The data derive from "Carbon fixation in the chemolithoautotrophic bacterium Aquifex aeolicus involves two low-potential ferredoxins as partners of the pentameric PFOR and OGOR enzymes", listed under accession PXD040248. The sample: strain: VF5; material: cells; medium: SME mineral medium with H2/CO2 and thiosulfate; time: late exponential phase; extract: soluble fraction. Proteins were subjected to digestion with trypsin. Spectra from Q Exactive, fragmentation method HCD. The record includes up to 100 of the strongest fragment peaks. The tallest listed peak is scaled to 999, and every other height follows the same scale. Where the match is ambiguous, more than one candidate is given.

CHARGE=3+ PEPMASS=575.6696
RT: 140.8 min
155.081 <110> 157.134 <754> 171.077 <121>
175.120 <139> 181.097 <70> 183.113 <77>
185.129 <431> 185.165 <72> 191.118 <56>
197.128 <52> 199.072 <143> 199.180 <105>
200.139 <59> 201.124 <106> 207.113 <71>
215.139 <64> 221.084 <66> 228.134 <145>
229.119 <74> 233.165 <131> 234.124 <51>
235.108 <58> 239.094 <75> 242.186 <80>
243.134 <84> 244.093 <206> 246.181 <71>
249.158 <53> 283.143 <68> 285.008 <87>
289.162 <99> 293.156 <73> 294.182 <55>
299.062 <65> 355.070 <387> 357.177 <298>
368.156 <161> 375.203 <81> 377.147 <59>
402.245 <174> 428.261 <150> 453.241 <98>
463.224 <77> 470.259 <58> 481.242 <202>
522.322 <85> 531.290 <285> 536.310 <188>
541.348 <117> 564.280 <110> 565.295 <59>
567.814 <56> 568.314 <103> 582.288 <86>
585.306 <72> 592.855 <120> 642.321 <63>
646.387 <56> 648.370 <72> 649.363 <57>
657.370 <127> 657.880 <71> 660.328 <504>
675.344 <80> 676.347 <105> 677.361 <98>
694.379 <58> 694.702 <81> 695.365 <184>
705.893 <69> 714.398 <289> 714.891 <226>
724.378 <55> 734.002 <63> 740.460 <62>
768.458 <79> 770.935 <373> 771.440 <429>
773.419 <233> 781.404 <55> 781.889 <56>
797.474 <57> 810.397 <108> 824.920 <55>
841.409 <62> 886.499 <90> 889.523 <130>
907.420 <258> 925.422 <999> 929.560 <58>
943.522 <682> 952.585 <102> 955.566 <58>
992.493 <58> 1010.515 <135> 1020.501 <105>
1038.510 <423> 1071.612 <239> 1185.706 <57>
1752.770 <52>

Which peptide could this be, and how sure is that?
ALLNELKGLIEELNR
Confidence: 0.99

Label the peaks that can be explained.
{"157.134": "a2", "943.522": "y8", "660.328": "y5", "185.129": "b2", "771.440": "y13²⁺+i", "770.935": "y13²⁺", "357.177": "int(LNE)", "714.398": "y12²⁺", "531.290": "y4", "1071.612": "y9", "773.419": "y6", "536.310": "y9²⁺", "402.245": "y3", "175.120": "y1", "657.370": "y11²⁺", "592.855": "y10²⁺", "952.585": "b9", "289.162": "y2", "886.499": "y7", "648.370": "y11-H2O²⁺", "705.893": "y12-NH3²⁺", "642.321": "y5-H2O", "470.259": "int(LLNE)"}

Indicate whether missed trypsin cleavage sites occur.
Missed sites: 1, after K7.

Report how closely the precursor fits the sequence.
Using the theoretical m/z of 575.6684, one obtains an error of +2.2 ppm.

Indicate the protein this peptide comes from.
Uncharacterized protein aq_1476 (aq_1476, O67453), residues 155 to 169.